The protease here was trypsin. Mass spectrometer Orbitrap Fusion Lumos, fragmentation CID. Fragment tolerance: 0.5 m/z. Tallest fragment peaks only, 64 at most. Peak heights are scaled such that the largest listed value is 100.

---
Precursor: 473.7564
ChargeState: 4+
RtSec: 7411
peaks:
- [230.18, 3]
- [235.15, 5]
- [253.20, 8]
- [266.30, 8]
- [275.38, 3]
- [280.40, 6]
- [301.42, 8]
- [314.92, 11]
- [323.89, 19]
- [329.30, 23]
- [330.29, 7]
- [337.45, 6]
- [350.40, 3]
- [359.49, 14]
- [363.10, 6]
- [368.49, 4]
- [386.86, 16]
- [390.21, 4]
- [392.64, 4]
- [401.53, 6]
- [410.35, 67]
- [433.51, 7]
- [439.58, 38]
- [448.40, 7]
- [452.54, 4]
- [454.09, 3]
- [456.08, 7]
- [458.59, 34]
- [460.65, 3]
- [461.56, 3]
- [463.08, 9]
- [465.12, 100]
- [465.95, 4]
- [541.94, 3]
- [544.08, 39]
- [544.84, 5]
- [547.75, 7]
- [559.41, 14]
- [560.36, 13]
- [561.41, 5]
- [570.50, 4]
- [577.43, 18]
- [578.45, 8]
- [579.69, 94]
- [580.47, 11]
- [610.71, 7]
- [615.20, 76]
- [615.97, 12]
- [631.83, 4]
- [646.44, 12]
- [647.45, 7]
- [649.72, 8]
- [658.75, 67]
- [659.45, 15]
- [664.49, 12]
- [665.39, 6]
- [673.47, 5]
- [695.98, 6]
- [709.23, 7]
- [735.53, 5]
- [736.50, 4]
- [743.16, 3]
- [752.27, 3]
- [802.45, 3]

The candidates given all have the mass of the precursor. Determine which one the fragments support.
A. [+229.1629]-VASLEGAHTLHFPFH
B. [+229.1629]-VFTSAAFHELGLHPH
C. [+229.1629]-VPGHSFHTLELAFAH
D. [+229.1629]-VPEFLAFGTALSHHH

[+229.1629]-VFTSAAFHELGLHPH, listed as B.

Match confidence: almost certain
Identified fragments: 253.20 (y2), 390.21 (y3), 560.36 (y5), 673.47 (y6), 802.45 (y7), 544.08 (y9++), 386.86 (y10+++), 615.20 (y11++), 410.35 (y11+++), 658.75 (y12++), 439.58 (y12+++), 329.30 (b1), 577.43 (b3), 664.49 (b4), 735.53 (b5), 235.15 (y2-H2O), 559.41 (b3-H2O), 646.44 (b4-H2O), 448.40 (a2), 579.69 (y10++ or b14+++), 561.41 (y5 13C), 578.45 (b3 13C), 647.45 (b4-H2O 13C), 665.39 (b4 13C)